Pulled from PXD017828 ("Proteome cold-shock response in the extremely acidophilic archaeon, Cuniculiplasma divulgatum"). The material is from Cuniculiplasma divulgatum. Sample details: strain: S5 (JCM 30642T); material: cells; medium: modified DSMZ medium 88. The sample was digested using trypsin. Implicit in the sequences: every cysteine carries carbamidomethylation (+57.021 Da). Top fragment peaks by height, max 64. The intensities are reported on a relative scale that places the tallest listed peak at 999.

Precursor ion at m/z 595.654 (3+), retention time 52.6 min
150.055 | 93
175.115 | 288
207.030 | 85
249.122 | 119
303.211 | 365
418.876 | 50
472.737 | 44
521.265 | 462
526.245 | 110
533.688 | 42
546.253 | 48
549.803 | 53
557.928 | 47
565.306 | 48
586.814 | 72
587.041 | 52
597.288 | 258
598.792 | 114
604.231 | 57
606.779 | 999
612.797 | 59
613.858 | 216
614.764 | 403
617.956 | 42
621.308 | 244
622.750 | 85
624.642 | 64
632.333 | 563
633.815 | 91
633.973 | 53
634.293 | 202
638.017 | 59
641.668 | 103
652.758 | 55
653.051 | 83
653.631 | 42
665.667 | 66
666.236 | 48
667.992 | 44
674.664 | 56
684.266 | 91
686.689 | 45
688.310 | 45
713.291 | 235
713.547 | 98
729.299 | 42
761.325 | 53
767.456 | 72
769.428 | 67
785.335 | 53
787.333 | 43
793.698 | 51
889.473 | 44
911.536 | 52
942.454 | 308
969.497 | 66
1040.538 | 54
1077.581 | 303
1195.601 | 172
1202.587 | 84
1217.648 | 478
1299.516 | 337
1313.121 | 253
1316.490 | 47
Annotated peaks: 175.115 is y1 +R | 303.211 is y2 +K | 632.333 is y5 +DVD | 565.306 is y10^2 | 769.428 is b7 | 969.497 is b9 +AE | 1040.538 is b10 +A
Best candidate: EVRPSSLAEAIDVDKR
Conf.: 0.75